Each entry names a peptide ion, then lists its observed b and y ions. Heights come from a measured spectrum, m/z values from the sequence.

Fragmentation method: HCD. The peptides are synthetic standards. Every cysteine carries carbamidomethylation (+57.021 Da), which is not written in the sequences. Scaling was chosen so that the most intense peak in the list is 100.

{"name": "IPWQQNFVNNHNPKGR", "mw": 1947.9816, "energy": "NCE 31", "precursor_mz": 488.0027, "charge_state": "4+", "peak_list": [[175.12,6,"y1"],[191.12,4,"y5+++"],[211.14,5,"b2"],[232.14,8,"y2"],[312.83,5,"y8+++"],[345.85,5,"y9+++"],[354.70,21,"y6++"],[360.24,2,"y3"],[394.88,4,"y10+++"],[397.22,2,"b3"],[411.72,17,"y7++"],[457.29,43,"y4"],[468.74,100,"y8++"],[518.28,74,"y9++"],[525.28,15,"b4"],[571.33,29,"y5"],[580.29,2,"y14+++"],[591.81,27,"y10++"],[612.64,12,"y15+++"],[648.83,8,"y11++"],[653.34,17,"b5"],[708.39,11,"y6"],[712.86,5,"y12++"],[767.38,35,"b6"],[776.89,5,"y13++"],[822.43,5,"y7"],[914.45,12,"b7"],[936.48,5,"y8"]]}

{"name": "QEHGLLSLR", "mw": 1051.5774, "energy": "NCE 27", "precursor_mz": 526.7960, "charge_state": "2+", "peak_list": [[175.12,14,"y1"],[258.11,4,"b2"],[288.20,2,"y2"],[375.24,15,"y3"],[395.17,8,"b3"],[398.25,100,"y7++"],[462.77,6,"y8++"],[488.32,23,"y4"],[565.27,2,"b5"],[601.40,12,"y5"],[658.42,59,"y6"],[678.36,2,"b6"],[765.39,4,"b7"],[795.48,47,"y7"],[924.53,3,"y8"]]}

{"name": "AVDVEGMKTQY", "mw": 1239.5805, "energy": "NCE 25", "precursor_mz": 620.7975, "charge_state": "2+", "peak_list": [[171.11,47,"b2"],[182.08,45,"y1"],[286.14,100,"b3"],[310.14,6,"y2"],[385.21,26,"b4"],[411.19,6,"y3"],[428.70,2,"y7++"],[478.23,1,"y8++"],[514.25,13,"b5"],[530.26,2,"b10++"],[535.74,1,"y9++"],[539.28,24,"y4"],[571.27,4,"b6"],[670.32,11,"y5"],[702.31,6,"b7"],[727.34,76,"y6"],[830.41,3,"b8"],[856.39,82,"y7"],[931.46,9,"b9"],[955.46,27,"y8"],[1059.51,15,"b10"],[1070.48,67,"y9"]]}

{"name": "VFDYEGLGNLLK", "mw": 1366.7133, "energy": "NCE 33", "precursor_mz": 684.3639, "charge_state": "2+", "peak_list": [[147.11,26,"y1"],[247.14,54,"b2"],[260.20,26,"y2"],[362.17,74,"b3"],[373.28,16,"y3"],[487.32,11,"y4"],[525.23,5,"b4"],[544.35,47,"y5"],[654.28,4,"b5"],[657.43,15,"y6"],[714.45,100,"y7"],[824.38,2,"b7"],[843.49,50,"y8"],[1006.56,45,"y9"],[1108.53,5,"b10"],[1121.58,96,"y10"],[1268.65,17,"y11"]]}

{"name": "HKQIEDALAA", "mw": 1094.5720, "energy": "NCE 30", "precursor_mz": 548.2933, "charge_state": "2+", "peak_list": [[161.09,77,"y2"],[266.16,7,"b2"],[274.18,9,"y3"],[318.68,8,"b5++"],[376.19,9,"b6++"],[394.22,8,"b3"],[411.71,100,"b7++"],[468.25,77,"b8++"],[503.77,27,"b9++"],[507.30,13,"b4"],[636.35,24,"b5"],[702.37,4,"y7"],[751.37,16,"b6"],[822.41,72,"b7"],[935.49,51,"b8"]]}

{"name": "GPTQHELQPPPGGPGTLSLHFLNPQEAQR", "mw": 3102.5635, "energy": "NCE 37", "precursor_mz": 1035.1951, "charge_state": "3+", "peak_list": [[155.08,13,"b2"],[175.12,27,"y1"],[252.13,9,"y4++"],[256.13,9,"b3"],[374.21,25,"y3"],[384.19,10,"b4"],[503.26,9,"y4"],[521.25,28,"b5"],[543.27,8,"b10++"],[620.32,13,"y10++"],[650.29,36,"b6"],[728.37,77,"y6"],[763.37,39,"b7"],[842.41,61,"y7"],[891.43,57,"b8"],[955.50,54,"y8"],[961.50,14,"y18++"],[1001.51,8,"b20++"],[1010.02,51,"y19++"],[1058.55,100,"y20++"],[1085.54,14,"b10"],[1102.56,72,"y9"],[1107.08,43,"y21++"],[1239.62,54,"y10"],[1296.63,9,"b13"],[1352.71,10,"y11"],[1439.74,31,"y12"],[1552.82,9,"y13"]]}

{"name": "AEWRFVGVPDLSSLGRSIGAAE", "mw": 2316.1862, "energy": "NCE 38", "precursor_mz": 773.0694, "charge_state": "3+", "peak_list": [[148.06,88,"y1"],[201.09,13,"b2"],[219.10,56,"y2"],[290.13,3,"y3"],[347.16,4,"y4"],[387.17,3,"b3"],[423.72,2,"b7++"],[460.24,2,"y5"],[543.27,21,"b4"],[690.34,9,"b5"],[703.37,8,"y7"],[760.39,79,"y8"],[789.40,13,"b6"],[846.43,75,"b7"],[873.48,43,"y9"],[885.97,13,"b16++"],[929.48,6,"b17++"],[945.49,100,"b8"],[960.51,51,"y10"],[1014.54,17,"b19++"],[1047.54,47,"y11"],[1050.06,8,"b20++"],[1085.57,11,"b21++"],[1157.57,67,"b10"],[1160.63,17,"y12"],[1270.66,3,"b11"],[1275.65,10,"y13"],[1357.69,2,"b12"],[1372.71,16,"y14"],[1444.72,2,"b13"]]}

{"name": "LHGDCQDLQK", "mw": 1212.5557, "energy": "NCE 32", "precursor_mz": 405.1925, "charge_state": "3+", "peak_list": [[147.11,37,"y1"],[212.10,7,"b4++"],[251.15,100,"b2"],[275.17,20,"y2"],[292.12,6,"b5++"],[308.17,19,"b3"],[316.17,1,"y5++"],[388.26,32,"y3"],[423.20,68,"b4"],[503.28,49,"y4"],[583.23,27,"b5"],[631.34,5,"y5"],[711.29,6,"b6"],[826.31,14,"b7"],[939.40,1,"b8"]]}

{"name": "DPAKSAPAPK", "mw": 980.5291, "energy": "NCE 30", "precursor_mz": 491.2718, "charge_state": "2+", "peak_list": [[147.11,10,"y1"],[213.09,8,"b2"],[244.17,32,"y2"],[284.12,8,"b3"],[315.20,3,"y3"],[349.71,4,"y7++"],[369.69,2,"b8++"],[385.23,8,"y8++"],[412.26,7,"y4"],[433.76,100,"y9++"],[483.29,3,"y5"],[570.32,24,"y6"],[698.42,15,"y7"],[738.38,13,"b8"],[769.46,11,"y8"]]}

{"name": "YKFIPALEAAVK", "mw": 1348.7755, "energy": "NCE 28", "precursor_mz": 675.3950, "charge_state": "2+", "peak_list": [[147.11,2,"y1"],[246.18,1,"y2"],[292.17,30,"b2"],[317.22,1,"y3"],[388.26,3,"y4"],[399.74,2,"y8++"],[417.25,23,"b7++"],[439.23,23,"b3"],[517.30,3,"y5"],[552.32,21,"b4"],[593.86,10,"y11++"],[630.38,1,"y6"],[701.42,2,"y7"],[798.47,100,"y8"],[911.56,19,"y9"],[1058.62,51,"y10"],[1104.61,2,"b10"],[1203.68,1,"b11"]]}

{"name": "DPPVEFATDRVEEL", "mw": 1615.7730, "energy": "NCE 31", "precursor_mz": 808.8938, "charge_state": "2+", "peak_list": [[132.10,9,"y1"],[213.09,77,"b2"],[261.14,4,"y2"],[310.14,74,"b3"],[390.19,2,"y3"],[409.21,35,"b4"],[538.25,33,"b5"],[564.77,2,"b10++"],[645.36,22,"y5"],[678.83,4,"b12++"],[685.32,19,"b6"],[702.85,19,"y12++"],[743.35,5,"b13++"],[751.38,65,"y13++"],[756.36,12,"b7"],[760.38,14,"y6"],[857.40,3,"b8"],[861.43,38,"y7"],[932.47,61,"y8"],[1079.54,82,"y9"],[1128.53,3,"b10"],[1208.58,77,"y10"],[1227.60,3,"b11"],[1307.65,31,"y11"],[1404.70,100,"y12"]]}